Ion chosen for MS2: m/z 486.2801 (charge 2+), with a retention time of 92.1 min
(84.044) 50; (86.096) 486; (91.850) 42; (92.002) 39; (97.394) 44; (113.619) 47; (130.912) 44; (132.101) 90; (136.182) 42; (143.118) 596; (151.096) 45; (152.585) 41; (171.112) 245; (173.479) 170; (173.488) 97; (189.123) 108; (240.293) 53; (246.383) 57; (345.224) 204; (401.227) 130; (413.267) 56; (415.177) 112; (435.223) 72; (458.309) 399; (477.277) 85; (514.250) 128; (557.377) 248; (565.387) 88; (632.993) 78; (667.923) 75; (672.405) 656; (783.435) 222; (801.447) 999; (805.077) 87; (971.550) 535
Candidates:
1) GLEDVLRGL, probability 98%
Monoisotopic mass: 970.5447 Da
Precursor mass error: +0.9 ppm
Bonds covered: 7 of 8
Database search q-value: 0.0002
Protein match: Adhesion G protein-coupled receptor E2 (ADGRE2, Q9UHX3)
Location: 336-344
Observed mass: 970.546 Da
Assignments:
- y1 +L, 132.101
- y2 +G, 189.123
- y3 +R, 345.224
- y4 +L, 458.309
- y5 +V, 557.377
- y6 +D, 672.405
- y7 +E, 801.447
- y7++, 401.227
- b2 +GL, 171.112
- b4 +ED, 415.177
- b5 +V, 514.250
- b7 +LR, 783.435
- a2, 143.118
- p-H2O++, 477.277
- p, 971.550
- imm E-H2O, 84.044
- imm L/I, 86.096

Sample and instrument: Sample: Homo sapiens. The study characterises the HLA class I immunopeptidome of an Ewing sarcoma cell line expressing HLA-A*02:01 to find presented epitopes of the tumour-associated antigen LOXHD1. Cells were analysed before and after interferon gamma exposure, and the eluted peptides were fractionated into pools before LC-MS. The sample: run type: fraction series; strain: SK-N-MC expressing HLA-A*02:01; material: cells; health: Ewing sarcoma; treatment: untreated; extract: HLA class I peptides (bb7.2 immunoprecipitation); fraction: 4. Prep note: protease digestion skipped. Instrument: Orbitrap Fusion.